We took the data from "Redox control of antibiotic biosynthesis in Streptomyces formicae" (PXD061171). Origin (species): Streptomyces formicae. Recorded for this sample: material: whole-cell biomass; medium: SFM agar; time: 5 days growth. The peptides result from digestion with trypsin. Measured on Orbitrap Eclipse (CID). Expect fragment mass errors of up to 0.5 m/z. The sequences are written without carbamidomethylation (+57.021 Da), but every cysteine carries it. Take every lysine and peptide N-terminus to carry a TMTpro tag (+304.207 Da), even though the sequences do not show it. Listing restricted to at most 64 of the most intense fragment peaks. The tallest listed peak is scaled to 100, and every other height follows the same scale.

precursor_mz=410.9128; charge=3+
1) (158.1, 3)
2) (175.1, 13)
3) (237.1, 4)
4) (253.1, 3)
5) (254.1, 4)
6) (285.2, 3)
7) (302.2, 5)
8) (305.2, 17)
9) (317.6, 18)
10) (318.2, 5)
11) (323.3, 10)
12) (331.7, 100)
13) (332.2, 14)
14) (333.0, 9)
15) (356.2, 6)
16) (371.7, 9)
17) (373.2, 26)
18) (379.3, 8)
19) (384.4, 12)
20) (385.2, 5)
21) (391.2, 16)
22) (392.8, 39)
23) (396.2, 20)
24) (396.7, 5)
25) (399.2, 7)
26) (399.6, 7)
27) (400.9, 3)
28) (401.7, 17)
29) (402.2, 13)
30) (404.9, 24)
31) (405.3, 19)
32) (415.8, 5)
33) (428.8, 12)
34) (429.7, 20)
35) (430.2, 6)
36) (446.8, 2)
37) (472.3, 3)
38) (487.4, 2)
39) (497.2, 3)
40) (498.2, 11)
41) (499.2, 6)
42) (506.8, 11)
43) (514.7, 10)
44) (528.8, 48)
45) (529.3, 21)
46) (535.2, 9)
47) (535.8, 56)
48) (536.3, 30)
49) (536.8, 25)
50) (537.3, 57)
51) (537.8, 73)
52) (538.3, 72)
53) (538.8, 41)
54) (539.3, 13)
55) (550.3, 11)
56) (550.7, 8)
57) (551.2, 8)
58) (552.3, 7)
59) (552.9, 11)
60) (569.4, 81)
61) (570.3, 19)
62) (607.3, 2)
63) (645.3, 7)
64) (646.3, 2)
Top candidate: SNRPVPTR
Confidence: 0.95
Modified residues: only the fixed ones | Chemical formula: C46[13C]7H92N16[15N]2O15 | Calculated monoisotopic mass: 1229.7165 Da | Precursor error: +0.1 ppm | Backbone bonds with an ion: 4 of 7 | Taxon: Streptomyces formicae | Observed mass: 1229.717 Da | Order not fixed by the main ion series: S1-R3, P6-T7
Explained peaks:
| m/z | ion |
|---|---|
| 158.1 | y1-NH3 |
| 175.1 | y1 |
| 285.2 | y5^2+ |
| 331.7 | b3^2+ |
| 356.2 | y3-NH3 |
| 373.2 | y3 |
| 404.9 | prec-H2O^3+ |
| 429.7 | b5^2+ |
| 472.3 | y4 |
| 528.8 | b7^2+ |
| 569.4 | y5 |
| 570.3 | y5 iso1 |
| 645.3 | b3-NH3 |
| 646.3 | b3-NH3 iso1 |